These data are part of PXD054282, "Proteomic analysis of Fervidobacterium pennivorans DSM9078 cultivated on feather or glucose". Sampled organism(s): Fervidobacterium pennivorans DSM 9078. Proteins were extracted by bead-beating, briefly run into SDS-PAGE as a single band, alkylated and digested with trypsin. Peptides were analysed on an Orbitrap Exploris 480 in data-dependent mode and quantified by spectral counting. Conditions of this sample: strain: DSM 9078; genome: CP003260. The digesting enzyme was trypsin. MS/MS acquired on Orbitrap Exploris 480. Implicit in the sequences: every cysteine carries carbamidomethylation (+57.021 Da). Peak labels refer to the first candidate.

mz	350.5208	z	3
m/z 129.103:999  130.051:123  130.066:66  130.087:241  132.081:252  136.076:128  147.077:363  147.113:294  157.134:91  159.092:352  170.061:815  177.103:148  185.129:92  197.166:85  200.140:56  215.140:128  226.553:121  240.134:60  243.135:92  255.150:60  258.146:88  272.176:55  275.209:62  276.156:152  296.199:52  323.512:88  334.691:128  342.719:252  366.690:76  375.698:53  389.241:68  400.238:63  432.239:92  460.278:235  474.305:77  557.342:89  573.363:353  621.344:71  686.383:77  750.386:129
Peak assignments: 129.103 y(1)-H2O, 130.087 y(1)-NH3, 147.113 y(1), 159.092 immonium W, 272.176 a(2), 275.209 y(2), 366.690 y(6)-H2O^2, 375.698 y(6)^2, 400.238 y(7)-CH4SO^2, 432.239 y(7)^2, 474.305 y(4), 557.342 y(5)-CH4SO, 621.344 y(5), 686.383 y(6)-CH4SO, 750.386 y(6)
Ranking:
1. WIEM[+15.9949]AQKK [99%]
Mods: oxidation on M4
Molecular formula: C47H76N12O13S
Precursor mass error: +2.9 ppm
Share of listed intensity explained: 40%
Bonds covered: 6 of 7
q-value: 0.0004
Organism: Fervidobacterium pennivorans
Order not fixed by the main ion series: A5-Q6